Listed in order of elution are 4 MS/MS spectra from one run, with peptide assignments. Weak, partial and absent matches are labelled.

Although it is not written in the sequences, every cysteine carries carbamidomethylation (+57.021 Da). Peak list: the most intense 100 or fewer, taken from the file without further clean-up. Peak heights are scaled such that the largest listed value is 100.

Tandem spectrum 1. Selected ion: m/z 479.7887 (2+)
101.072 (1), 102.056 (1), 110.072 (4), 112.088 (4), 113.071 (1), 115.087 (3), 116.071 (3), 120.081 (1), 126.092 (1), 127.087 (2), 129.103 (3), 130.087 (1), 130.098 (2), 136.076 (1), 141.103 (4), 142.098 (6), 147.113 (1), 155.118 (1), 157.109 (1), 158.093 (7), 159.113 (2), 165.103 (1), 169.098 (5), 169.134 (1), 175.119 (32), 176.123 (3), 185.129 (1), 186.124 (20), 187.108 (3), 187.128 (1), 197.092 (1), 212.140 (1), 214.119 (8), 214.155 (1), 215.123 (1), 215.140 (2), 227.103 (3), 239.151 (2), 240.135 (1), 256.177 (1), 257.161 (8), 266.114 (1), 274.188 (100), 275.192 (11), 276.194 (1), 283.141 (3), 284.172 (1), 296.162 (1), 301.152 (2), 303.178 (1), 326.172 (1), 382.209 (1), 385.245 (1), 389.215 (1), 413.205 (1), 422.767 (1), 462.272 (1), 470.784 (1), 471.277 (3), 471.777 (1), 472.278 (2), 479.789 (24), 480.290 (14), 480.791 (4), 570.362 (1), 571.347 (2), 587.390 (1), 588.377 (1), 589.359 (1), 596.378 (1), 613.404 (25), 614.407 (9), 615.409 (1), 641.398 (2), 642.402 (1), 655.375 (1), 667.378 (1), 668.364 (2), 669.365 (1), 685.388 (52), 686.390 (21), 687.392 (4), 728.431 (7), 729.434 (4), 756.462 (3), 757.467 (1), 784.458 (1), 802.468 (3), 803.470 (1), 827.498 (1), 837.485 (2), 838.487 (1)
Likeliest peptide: no reliable match

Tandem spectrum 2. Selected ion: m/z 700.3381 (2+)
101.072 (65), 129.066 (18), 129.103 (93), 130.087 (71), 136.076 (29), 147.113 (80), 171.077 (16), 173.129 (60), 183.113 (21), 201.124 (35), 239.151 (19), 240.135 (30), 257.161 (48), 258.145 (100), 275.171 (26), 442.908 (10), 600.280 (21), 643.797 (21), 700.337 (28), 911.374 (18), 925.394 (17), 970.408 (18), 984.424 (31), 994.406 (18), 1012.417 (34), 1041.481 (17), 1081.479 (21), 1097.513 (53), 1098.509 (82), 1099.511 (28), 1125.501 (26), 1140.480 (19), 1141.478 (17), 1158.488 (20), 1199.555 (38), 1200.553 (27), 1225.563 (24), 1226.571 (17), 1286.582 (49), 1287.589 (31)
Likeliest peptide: ISTGGGETGETLQK and a sodium ion in place of a proton (+21.982 Da), position not fixed by the fragments, 0.90
Organism: Mus musculus
Fragment matches: Q immonium 101.072 | y1-H2O 129.103 | y1-NH3 130.087 | y1 147.113 | a2 173.129 | b2-H2O 183.113 | b2 201.124 | y2-H2O 257.161 | y2-NH3 258.145 | y2 275.171 | y12^2+ 600.280 | y13^2+ 643.797 | precursor^2+ 700.337 | b10 911.374 | a11 984.424 | b11-H2O 994.406 | b11 1012.417 | y10 1041.481 | y11-NH3 1081.479 | a12 1097.513 | y11 1098.509 | y11 isotope 1099.511 | b12 1125.501 | y12 1199.555 | y12 isotope 1200.553 | y13 1286.582 | y13 isotope 1287.589

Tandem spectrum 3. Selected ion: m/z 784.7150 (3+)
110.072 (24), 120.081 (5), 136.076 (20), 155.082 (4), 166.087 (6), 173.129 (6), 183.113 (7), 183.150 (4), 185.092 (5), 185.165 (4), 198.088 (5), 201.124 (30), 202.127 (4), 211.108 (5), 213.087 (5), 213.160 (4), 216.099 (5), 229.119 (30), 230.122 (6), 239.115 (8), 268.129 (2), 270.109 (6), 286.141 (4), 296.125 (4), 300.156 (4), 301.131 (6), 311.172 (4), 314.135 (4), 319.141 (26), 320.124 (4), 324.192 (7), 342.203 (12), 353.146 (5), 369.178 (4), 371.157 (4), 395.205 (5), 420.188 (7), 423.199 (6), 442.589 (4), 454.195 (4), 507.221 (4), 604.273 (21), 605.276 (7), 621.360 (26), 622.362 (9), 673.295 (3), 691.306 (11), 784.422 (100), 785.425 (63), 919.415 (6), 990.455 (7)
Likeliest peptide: EVIVGPDTTSYSLADLSPSTHY, 0.90
Cleavages seen: 9 of 21; Organism: Mus musculus
Fragment matches: H immonium 110.072 | Y immonium 136.076 | internal GP 155.082 | internal SP 185.092 | internal VI-CO 185.165 | a2 201.124 | a2 isotope 202.127 | b2-H2O 211.108 | internal PD 213.087 | internal VI 213.160 | b2 229.119 | b2 isotope 230.122 | internal TH 239.115 | internal PST-H2O 268.129 | internal GPD 270.109 | internal PST 286.141 | internal PDT-H2O 296.125 | internal LAD 300.156 | y2-H2O 301.131 | internal PDT 314.135 | y2 319.141 | b3-H2O 324.192 | b3 342.203 | internal VGPD 369.178 | internal GPDT 371.157 | y3 420.188 | internal PSTH 423.199 | y4 507.221 | y5 604.273 | y5 isotope 605.276 | y6-H2O 673.295 | y6 691.306 | y8 919.415 | y9 990.455

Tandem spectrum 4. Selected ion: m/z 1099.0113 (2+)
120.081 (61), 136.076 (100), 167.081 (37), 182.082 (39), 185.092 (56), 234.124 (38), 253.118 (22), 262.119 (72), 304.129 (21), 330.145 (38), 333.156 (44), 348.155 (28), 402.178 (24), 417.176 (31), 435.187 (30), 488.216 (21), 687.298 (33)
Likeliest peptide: NFASVQGVSLESGSFPSYSAY, 0.90
Cleavages seen: 5 of 20; Organism: Mus musculus
Fragment matches: F immonium 120.081 | Y immonium 136.076 | internal PS-H2O 167.081 | y1 182.082 | internal PS 185.092 | a2 234.124 | y2 253.118 | b2 262.119 | internal PSY-H2O 330.145 | b3 333.156 | internal PSY 348.155 | b4-H2O 402.178 | internal PSYS 435.187 | y6 687.298

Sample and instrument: The sample comes from Mus musculus. Sample conditions: material: plantaris tendon; genotype: scleraxis mutant; treatment: mechanical overload; time: 14 days overload; extract: 4 M guanidine-HCl soluble fraction. Proteolysis: trypsin. MS used: Q Exactive.